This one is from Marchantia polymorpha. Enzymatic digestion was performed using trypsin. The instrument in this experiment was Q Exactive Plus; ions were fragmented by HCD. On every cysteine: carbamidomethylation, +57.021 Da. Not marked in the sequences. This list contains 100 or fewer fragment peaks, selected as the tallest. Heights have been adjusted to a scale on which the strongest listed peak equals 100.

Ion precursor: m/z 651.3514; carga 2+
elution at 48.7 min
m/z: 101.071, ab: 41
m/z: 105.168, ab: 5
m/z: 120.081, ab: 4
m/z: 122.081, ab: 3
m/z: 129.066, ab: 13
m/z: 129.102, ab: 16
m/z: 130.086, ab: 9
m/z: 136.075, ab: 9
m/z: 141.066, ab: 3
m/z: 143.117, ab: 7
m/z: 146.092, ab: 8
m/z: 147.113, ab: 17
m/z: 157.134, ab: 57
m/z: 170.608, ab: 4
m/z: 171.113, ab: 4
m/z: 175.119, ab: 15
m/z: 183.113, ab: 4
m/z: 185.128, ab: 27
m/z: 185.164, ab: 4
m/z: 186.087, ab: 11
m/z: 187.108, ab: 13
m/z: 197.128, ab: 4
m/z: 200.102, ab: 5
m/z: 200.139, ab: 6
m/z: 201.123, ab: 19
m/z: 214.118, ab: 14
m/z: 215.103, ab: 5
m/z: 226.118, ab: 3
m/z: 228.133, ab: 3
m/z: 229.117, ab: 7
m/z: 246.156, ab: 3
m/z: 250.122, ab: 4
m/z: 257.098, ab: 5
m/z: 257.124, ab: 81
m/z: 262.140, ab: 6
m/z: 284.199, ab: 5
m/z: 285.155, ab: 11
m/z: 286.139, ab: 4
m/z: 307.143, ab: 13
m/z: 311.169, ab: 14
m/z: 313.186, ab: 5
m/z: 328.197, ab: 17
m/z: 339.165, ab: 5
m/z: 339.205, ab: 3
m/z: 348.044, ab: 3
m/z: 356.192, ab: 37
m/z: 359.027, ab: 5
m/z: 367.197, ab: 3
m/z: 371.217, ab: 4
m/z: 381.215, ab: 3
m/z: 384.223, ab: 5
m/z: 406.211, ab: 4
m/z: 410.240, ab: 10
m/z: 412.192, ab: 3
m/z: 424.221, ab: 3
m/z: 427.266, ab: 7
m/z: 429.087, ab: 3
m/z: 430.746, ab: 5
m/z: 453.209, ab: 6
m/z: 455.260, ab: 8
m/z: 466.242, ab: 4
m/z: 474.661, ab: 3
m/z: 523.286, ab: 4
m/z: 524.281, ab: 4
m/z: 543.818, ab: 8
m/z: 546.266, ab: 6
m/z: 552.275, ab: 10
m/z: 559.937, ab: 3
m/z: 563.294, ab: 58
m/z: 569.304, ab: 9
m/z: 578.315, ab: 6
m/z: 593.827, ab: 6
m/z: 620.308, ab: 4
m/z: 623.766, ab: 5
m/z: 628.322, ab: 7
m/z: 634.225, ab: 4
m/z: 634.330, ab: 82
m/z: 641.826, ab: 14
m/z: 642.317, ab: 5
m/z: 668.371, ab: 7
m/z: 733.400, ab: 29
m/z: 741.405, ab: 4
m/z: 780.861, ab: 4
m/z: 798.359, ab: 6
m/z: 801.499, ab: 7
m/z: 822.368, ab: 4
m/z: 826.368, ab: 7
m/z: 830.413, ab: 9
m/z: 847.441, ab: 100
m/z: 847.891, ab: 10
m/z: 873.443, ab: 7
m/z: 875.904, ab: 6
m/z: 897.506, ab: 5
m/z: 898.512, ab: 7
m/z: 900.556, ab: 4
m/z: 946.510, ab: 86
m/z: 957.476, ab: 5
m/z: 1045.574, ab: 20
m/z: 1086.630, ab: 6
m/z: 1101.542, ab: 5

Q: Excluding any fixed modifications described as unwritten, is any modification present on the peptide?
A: No, there is none to report.

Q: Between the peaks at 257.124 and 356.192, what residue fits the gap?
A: The distance between the peaks is 99.068, which fits the residue mass of valine (V), 99.068.

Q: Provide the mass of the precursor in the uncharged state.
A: Multiplying (m/z − 1.00728) by 2 gives a neutral mass of 1300.688 Da.

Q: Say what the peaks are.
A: 175.119 -> y1 +R | 246.156 -> y2 +A | 466.242 -> y4 +GY | 563.294 -> y5 +P | 634.330 -> y6 +A | 733.400 -> y7 +V | 847.441 -> y8 +N | 424.221 -> y8^2 | 946.510 -> y9 +V | 1045.574 -> y10 +V | 523.286 -> y10^2 | 129.066 -> b2 +AG | 257.124 -> b3 +Q | 356.192 -> b4 +V | 455.260 -> b5 +V | 569.304 -> b6 +N | 668.371 -> b7 +V | 546.266 -> y5-NH3 | 830.413 -> y8-NH3 | 339.165 -> b4-NH3 | 552.275 -> b6-NH3 | 101.071 -> a2 | 328.197 -> a4 | 427.266 -> a5 | 143.117 -> int(VA-CO) | 171.113 -> int(VA) | 186.087 -> int(GQ) | 200.139 -> int(QV-CO) | 214.118 -> int(VN) | 226.118 -> int(APG) | 228.133 -> int(QV) | 285.155 -> int(GQV) | 313.186 -> int(VVN) | 384.223 -> int(GQVV) | 136.075 -> imm. Y

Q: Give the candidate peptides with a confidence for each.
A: AGQVVNVAPGYAR (confident)